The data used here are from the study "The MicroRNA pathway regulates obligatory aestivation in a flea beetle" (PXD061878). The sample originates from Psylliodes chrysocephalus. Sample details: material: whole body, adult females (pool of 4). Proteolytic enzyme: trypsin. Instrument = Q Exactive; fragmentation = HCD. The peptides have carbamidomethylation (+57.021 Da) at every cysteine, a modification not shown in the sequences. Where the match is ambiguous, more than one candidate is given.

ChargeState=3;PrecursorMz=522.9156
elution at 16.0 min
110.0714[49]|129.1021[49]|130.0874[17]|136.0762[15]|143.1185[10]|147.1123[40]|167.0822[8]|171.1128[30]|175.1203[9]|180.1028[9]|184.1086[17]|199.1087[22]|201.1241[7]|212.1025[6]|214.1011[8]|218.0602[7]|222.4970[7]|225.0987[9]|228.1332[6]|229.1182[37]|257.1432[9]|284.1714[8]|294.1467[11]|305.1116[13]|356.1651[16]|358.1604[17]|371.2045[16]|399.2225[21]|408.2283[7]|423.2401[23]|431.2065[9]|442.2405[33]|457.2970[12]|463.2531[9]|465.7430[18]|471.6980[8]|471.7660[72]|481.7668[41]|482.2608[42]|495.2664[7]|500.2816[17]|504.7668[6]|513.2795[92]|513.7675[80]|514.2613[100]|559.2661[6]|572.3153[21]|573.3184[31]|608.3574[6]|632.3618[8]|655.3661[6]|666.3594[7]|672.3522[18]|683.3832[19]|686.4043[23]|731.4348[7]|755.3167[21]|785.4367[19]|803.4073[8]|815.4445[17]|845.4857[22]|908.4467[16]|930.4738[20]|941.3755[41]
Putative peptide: GCVHTAEEGLAASHK - secure
Theoretical neutral mass: 1565.7256 Da
Explained intensity: 31%
Protein match: Acetyl-CoA carboxylase (PSYICH_LOCUS350, A0A9P0CJ11)
Residues: 361-375
Taxon: Psylliodes chrysocephalus
Residues whose order the peaks leave open: G1-C2, V3-E7
Annotation: 110.07 imm. H, 129.10 y1-H2O, 130.09 y1-NH3, 147.11 y1, 218.06 b2, 257.14 y5++, 284.17 y2, 371.20 y3, 442.24 y4, 495.27 y5-H2O, 513.28 y5, 608.36 y6-H2O, 666.36 y7-NH3, 683.38 y7, 755.32 b7, 941.38 b9